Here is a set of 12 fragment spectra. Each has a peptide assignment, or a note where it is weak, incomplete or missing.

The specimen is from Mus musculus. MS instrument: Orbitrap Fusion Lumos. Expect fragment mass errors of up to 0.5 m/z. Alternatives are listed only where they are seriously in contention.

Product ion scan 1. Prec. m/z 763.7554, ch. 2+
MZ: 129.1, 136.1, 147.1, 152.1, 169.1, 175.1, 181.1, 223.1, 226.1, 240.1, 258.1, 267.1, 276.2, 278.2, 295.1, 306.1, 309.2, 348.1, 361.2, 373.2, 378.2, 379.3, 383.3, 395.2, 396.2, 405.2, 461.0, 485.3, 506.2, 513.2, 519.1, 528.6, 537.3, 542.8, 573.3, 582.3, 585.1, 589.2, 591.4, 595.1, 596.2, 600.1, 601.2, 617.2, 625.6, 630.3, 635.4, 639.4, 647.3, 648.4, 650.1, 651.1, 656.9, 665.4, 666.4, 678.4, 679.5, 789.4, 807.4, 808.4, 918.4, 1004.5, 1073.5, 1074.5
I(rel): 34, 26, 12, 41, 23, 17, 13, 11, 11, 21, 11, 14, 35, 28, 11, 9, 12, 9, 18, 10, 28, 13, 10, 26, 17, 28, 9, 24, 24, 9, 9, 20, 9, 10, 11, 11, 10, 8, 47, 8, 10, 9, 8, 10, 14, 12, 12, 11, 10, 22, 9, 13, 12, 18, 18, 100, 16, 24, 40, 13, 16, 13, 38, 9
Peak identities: 175.1 is y1, 240.1 is b2-H2O, 258.1 is b2, 276.2 is y2, 405.2 is y3, 573.3 is y5-H2O, 591.4 is y5, 635.4 is y10^2, 678.4 is y6, 679.5 is y6 iso1, 807.4 is y7, 808.4 is y7 iso1, 918.4 is y8-NH3 or b7-H2O, 1004.5 is y9-H3PO4
Candidates:
1. EQS(ph)S(ph)QESGEETR (99%)

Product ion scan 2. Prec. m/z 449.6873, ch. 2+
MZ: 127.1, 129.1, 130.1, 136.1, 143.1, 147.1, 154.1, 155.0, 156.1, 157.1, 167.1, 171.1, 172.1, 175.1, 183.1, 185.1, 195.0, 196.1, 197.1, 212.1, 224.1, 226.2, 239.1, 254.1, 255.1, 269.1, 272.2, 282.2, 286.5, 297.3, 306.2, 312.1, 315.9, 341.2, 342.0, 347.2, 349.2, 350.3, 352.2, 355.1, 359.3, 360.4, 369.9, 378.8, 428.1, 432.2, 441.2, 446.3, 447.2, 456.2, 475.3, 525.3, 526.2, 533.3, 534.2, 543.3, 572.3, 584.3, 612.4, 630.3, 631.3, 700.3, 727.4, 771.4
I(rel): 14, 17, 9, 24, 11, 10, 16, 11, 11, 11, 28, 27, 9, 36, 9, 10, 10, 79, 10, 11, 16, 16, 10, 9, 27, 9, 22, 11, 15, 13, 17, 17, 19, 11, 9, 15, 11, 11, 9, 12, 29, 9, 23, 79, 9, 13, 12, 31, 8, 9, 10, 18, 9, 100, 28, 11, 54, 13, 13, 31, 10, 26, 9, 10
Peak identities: 143.1 is a2, 171.1 is b2, 175.1 is y1, 272.2 is y2, 341.2 is y3-H2O, 355.1 is b4-H3PO4, 359.3 is y3, 360.4 is y3 iso1, 446.3 is y4, 447.2 is y4 iso1, 543.3 is y5-H2O, 630.3 is y6-H3PO4, 631.3 is y6-H3PO4 iso1
Candidates:
1. GLS(ph)DSSPR (85%)
2. GLSDS(ph)SPR (10%)
The site of the modification is ambiguous.

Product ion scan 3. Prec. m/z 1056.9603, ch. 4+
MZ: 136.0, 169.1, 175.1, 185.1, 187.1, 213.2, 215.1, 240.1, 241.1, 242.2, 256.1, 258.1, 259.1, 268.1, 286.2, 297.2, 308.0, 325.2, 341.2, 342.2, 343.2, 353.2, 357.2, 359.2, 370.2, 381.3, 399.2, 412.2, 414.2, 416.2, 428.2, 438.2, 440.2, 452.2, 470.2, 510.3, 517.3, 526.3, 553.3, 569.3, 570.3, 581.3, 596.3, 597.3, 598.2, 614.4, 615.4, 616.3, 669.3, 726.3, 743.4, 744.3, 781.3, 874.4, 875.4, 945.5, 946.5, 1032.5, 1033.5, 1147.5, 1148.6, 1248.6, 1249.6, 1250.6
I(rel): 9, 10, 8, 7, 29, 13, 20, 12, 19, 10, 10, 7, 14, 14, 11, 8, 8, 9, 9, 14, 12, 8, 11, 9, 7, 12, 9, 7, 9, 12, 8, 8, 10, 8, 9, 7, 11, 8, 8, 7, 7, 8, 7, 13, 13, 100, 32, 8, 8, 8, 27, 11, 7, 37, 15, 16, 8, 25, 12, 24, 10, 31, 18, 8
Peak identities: -
Candidates: none found

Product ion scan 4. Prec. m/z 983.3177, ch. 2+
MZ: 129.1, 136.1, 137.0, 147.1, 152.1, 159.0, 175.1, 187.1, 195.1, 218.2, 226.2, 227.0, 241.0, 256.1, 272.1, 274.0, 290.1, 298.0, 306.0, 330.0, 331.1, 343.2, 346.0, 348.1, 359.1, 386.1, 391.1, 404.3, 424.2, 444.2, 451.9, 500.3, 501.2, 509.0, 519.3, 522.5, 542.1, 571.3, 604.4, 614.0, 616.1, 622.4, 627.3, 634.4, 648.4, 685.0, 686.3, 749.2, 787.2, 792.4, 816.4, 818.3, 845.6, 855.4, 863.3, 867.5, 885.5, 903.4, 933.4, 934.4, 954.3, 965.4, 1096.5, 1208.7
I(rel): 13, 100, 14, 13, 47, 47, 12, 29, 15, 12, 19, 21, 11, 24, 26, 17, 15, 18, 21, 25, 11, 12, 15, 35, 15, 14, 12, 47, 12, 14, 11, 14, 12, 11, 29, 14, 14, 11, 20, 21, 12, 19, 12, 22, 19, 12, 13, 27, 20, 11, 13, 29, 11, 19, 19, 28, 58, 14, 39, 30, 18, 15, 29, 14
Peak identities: 129.1 is y1-H2O, 136.1 is imm. Y, 147.1 is y1, 159.0 is a2, 187.1 is b2, 256.1 is b3-H2O, 274.0 is b3, 343.2 is b4-H3PO4, 404.3 is y3, 519.3 is y4, 634.4 is y5, 933.4 is y8-H3PO4, 1096.5 is y9-H3PO4
Candidates:
1. DASS(ph)DSEYDS(ph)DDDRTK (65%)
2. DASSDS(ph)EYDS(ph)DDDRTK (25%)
3. DAS(ph)SDSEYDS(ph)DDDRTK (5%)
The site of the modification is ambiguous.

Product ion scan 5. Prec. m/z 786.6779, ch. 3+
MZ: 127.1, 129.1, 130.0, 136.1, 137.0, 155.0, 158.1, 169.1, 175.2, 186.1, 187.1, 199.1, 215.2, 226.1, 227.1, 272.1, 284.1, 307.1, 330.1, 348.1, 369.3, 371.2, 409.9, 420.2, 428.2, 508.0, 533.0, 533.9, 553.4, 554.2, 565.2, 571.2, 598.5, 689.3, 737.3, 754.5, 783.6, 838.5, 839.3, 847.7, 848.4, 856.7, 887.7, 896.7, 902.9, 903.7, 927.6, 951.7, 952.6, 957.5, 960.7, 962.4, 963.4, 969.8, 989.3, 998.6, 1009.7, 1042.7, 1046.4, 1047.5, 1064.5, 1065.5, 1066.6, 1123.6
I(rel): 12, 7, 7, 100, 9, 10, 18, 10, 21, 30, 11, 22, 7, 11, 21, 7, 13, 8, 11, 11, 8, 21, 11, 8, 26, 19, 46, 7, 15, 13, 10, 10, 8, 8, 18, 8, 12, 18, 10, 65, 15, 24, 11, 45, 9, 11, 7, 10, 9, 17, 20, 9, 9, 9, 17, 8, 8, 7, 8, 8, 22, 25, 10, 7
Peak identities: 136.1 is imm. Y, 158.1 is a2 or y1-NH3, 169.1 is b2-NH3, 175.2 is y1, 186.1 is b2, 215.2 is a3, 371.2 is y3, 598.5 is y15^3, 689.3 is y12-H3PO4^2, 783.6 is y14-H3PO4^2, 847.7 is y15-H3PO4^2, 896.7 is y15^2 or y16-H3PO4^2, 957.5 is y9-H3PO4
Candidates:
1. NAGPEPETSRPS(ph)PLGSYS(ph)PVR (55%)
2. NAGPEPETSRPS(ph)PLGS(ph)YSPVR (10%)
3. NAGPEPETS(ph)RPSPLGSYS(ph)PVR (10%)
4. NAGPEPET(ph)SRPSPLGSYS(ph)PVR (5%)
5. none of these (20%)
The site of the modification is ambiguous.

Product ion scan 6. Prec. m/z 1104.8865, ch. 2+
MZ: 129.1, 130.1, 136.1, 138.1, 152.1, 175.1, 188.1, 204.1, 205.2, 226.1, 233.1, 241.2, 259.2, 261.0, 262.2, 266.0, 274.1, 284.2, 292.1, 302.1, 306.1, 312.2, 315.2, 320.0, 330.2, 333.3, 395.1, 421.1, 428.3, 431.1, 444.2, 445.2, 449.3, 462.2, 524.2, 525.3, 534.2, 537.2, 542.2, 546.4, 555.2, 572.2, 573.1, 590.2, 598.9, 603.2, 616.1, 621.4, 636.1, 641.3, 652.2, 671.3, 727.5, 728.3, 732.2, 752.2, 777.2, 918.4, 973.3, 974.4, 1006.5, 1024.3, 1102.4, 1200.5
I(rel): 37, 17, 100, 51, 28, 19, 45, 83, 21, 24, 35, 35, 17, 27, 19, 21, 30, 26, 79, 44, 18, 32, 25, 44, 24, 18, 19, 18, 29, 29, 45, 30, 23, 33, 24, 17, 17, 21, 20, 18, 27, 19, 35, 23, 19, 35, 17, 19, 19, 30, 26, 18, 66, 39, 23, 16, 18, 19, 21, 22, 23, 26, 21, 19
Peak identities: -
Candidates: no peptide assigned

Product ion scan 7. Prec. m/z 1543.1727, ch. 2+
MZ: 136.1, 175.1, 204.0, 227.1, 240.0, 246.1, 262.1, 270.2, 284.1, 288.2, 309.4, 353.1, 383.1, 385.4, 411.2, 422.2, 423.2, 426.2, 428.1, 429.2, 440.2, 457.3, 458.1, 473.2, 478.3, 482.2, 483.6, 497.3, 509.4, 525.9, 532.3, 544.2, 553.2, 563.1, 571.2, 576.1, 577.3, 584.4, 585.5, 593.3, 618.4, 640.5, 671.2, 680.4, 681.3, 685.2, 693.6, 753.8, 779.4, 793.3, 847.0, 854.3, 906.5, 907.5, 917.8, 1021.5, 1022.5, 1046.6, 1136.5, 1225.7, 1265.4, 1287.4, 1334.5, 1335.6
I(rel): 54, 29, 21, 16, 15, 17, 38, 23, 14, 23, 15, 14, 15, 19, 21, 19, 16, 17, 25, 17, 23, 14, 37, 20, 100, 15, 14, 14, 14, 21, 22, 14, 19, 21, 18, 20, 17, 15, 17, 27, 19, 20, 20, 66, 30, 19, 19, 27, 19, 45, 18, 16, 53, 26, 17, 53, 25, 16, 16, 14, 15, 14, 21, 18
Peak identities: -
Candidates: no confident match

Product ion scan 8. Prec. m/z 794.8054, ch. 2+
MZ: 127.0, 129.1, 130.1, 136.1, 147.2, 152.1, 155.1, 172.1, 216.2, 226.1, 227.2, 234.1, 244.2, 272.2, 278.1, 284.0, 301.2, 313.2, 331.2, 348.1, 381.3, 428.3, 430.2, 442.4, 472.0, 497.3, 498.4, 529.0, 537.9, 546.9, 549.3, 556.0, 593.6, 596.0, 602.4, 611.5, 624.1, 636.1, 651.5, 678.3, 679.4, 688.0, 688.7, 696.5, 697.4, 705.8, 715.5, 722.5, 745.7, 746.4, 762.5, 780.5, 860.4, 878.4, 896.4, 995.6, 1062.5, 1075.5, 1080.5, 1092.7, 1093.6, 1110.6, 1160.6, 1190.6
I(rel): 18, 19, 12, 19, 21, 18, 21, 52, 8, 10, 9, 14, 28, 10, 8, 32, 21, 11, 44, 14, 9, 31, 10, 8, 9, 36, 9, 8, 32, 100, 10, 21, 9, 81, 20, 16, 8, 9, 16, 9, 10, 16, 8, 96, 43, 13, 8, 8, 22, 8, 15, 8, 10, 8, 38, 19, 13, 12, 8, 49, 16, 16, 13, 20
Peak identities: 129.1 is y1-H2O, 147.2 is y1, 155.1 is b2-NH3, 172.1 is b2, 216.2 is y2-H2O, 234.1 is y2, 284.0 is b3-NH3, 301.2 is b3, 313.2 is y3-H2O, 331.2 is y3, 381.3 is b4-NH3, 497.3 is y5-H3PO4 or b10-H3PO4^2, 596.0 is y11-H3PO4^2 or y10^2, 762.5 is y6, 896.4 is b9-H3PO4, 1160.6 is b11-H3PO4, 1190.6 is y11-H3PO4
Candidates:
1. GNEPGSERS(ph)PS(ph)PSK (70%)
2. GNEPGS(ph)ERSPS(ph)PSK (20%)
3. GNEPGS(ph)ERS(ph)PSPSK (5%)
The site of the modification is ambiguous.

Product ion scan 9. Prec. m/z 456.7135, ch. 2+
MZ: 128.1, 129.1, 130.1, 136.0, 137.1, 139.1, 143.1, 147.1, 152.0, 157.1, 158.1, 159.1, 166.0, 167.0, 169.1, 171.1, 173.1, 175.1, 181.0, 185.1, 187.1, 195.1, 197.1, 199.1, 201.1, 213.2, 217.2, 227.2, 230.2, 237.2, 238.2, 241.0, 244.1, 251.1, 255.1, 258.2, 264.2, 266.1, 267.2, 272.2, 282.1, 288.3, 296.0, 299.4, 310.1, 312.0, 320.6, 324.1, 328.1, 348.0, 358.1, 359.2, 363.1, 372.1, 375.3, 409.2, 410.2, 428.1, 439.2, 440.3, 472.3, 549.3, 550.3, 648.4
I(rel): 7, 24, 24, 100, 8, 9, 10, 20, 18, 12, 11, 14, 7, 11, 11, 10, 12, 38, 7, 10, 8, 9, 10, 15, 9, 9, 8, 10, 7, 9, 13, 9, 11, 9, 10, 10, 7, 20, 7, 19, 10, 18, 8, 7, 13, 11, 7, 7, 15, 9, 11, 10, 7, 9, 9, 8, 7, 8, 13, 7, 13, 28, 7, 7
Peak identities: 157.1 is y1-H2O, 167.0 is b2-H3PO4, 175.1 is y1, 237.2 is a2, 266.1 is b3-H3PO4, 288.3 is y2, 375.3 is y3, 549.3 is y5, 550.3 is y5 iso1, 648.4 is y6
Candidates:
1. S(ph)PVSSSLR (99%)

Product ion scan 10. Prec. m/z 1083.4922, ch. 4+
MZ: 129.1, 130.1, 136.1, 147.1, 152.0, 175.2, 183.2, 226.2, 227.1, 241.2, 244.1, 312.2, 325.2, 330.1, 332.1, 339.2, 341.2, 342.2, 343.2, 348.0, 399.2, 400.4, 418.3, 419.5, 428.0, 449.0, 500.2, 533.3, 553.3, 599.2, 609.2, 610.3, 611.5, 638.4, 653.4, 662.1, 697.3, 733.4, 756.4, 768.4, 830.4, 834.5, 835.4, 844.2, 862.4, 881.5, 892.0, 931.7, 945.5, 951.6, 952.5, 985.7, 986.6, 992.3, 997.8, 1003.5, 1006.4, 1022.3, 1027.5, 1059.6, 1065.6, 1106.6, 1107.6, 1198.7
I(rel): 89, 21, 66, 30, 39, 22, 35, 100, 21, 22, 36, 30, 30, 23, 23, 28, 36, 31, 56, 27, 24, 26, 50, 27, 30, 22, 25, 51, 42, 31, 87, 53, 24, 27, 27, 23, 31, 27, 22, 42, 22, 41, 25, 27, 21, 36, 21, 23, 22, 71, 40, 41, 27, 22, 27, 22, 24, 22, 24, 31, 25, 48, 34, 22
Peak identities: -
Candidates: none found

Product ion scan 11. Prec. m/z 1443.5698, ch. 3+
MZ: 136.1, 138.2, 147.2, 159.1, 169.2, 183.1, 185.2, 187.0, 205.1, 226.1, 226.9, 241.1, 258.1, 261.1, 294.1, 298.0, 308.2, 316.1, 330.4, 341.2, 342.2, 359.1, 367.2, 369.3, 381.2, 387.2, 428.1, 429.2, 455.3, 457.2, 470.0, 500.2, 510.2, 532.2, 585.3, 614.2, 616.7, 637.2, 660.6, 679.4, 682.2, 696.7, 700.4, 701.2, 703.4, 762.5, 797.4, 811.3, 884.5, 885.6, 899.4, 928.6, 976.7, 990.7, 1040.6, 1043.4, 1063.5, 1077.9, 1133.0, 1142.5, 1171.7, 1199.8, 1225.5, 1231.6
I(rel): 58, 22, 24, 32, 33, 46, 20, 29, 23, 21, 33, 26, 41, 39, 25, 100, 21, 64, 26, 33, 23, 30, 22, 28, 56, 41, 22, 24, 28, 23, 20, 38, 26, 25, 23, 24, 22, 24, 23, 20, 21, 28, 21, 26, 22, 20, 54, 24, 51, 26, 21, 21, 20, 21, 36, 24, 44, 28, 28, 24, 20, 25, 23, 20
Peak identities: -
Candidates: no peptide assigned

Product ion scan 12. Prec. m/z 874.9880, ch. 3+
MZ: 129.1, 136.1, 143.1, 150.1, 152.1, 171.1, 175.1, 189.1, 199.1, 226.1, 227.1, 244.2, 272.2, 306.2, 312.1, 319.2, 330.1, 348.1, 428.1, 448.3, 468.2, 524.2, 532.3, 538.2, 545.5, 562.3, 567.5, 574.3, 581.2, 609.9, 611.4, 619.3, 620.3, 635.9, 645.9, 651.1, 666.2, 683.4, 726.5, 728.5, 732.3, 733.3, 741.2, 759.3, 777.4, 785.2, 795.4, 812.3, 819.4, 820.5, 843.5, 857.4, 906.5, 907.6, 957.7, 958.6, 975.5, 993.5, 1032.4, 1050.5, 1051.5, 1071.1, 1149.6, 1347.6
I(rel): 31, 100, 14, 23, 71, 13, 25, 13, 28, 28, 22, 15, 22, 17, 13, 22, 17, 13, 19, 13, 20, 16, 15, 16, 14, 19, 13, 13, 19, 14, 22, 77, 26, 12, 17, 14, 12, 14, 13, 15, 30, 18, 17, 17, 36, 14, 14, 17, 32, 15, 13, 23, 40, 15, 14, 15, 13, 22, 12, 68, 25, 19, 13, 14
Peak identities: 171.1 is b2-H3PO4, 175.1 is y1, 244.2 is y2-H2O, 319.2 is y3, 348.1 is b3-H2O, 448.3 is y4, 562.3 is y5, 609.9 is y13-H3PO4^2, 619.3 is y6, 620.3 is y6 iso1, 732.3 is y7, 733.3 is y7 iso1, 819.4 is y8, 820.5 is y8 iso1, 906.5 is y9, 907.6 is y9 iso1, 993.5 is y10, 1050.5 is y11, 1051.5 is y11 iso1, 1149.6 is y12, 1347.6 is y14-H3PO4
Candidates:
1. ST(ph)PESGES(ph)DKES(ph)VGSSSLGNEGSR (20%)
2. STPES(ph)GES(ph)DKES(ph)VGSSSLGNEGSR (20%)
3. ST(ph)PES(ph)GESDKES(ph)VGSSSLGNEGSR (15%)
4. ST(ph)PES(ph)GES(ph)DKESVGSSSLGNEGSR (10%)
5. none of these (35%)
The site of the modification is ambiguous.